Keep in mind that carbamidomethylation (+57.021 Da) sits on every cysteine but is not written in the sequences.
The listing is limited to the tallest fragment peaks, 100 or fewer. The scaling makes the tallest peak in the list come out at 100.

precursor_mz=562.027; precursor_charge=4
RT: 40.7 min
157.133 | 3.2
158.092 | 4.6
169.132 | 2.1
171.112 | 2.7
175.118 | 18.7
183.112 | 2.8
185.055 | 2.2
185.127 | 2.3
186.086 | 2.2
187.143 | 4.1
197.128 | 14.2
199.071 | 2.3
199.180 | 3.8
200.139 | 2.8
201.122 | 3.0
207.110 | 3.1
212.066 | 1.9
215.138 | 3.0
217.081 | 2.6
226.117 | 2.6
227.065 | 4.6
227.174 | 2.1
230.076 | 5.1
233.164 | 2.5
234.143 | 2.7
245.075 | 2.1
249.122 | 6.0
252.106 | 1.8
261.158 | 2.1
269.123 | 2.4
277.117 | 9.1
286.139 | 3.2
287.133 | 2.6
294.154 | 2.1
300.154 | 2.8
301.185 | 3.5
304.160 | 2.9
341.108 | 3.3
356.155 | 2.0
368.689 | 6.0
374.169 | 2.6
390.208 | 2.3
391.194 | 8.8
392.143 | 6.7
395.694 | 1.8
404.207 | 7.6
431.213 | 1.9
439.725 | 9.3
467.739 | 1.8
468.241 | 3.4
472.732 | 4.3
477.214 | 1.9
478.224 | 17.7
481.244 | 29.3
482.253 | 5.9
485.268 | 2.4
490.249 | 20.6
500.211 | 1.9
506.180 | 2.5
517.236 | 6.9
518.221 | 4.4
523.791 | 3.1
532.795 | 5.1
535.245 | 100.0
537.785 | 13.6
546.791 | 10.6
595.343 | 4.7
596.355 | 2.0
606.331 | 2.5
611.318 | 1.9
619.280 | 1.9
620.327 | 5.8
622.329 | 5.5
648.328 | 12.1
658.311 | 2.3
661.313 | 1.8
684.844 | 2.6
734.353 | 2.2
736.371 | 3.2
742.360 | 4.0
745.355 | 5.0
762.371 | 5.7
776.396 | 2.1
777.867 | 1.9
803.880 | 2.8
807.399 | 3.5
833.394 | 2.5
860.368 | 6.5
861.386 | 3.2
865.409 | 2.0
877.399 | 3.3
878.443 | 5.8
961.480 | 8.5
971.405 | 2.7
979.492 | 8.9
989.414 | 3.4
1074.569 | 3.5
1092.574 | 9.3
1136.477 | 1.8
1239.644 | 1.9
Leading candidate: KNEIHNAATIFEDNLGSSER 99%
Modifications: none | Calculated monoisotopic mass: 2244.0771 Da | Explained intensity: 78% | Cleavages seen: 16 of 19 | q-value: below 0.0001 | Taxon: Phaeodactylum tricornutum
Fragment ions:
| m/z | ion |
|---|---|
| 535.25 | y5 |
| 481.24 | b9-H2O++ |
| 490.25 | b9++ |
| 175.12 | y1 |
| 478.22 | y4 |
| 197.13 | internal-TI-H2O |
| 537.79 | b10-H2O++ |
| 648.33 | y6 |
| 546.79 | b10++ |
| 1092.57 | b10 |
| 439.73 | b8++ |
| 277.12 | internal-FE |
| 979.49 | b9 |
| 391.19 | y3 |
| 961.48 | b9-H2O |
| 404.21 | b7++ |
| 517.24 | y5-H2O |
| 392.14 | internal-FED |
| 860.37 | y8-NH3 |
| 368.69 | b6++ |
| 249.12 | internal-FE-CO |
| 620.33 | b11++ |
| 878.44 | b8 |
| 762.37 | y7 |
| 622.33 | b5 |
| 230.08 | internal-DN |
| 158.09 | y1-NH3 |
| 227.07 | internal-ED-H2O |
| 518.22 | y5-NH3 |
| 187.14 | internal-TI-CO |
| 742.36 | b13++ |
| 1074.57 | b10-H2O |
| 989.41 | y9-NH3 |
| 468.24 | b4-NH3 |
| 877.40 | y8 |
| 736.37 | b6 |
| 215.14 | internal-TI |
| 304.16 | y2 |
| 171.11 | internal-LG |
| 217.08 | internal-SE |
| 684.84 | b12++ |
| 287.13 | y2-NH3 |
| 374.17 | y3-NH3 |
| 226.12 | b2-NH3 |
| 233.16 | internal-IF-CO |
| 485.27 | b4 |
| 199.07 | internal-SE-H2O |
| 186.09 | internal-NA |
| 245.08 | internal-ED |
| 261.16 | internal-IF |
| 611.32 | b11-H2O++ |
| 1239.64 | b11 |
| 431.21 | b8-NH3++ |
| 252.11 | internal-HN |
| 1136.48 | y10-NH3 |
| 395.69 | b7-NH3++ |

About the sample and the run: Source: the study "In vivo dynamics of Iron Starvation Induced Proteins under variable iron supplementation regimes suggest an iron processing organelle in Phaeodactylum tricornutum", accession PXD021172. The sample derives from Phaeodactylum tricornutum. Recorded for this sample: material: cells. Protein digestion was performed with trypsin. MS instrument: Q Exactive Plus.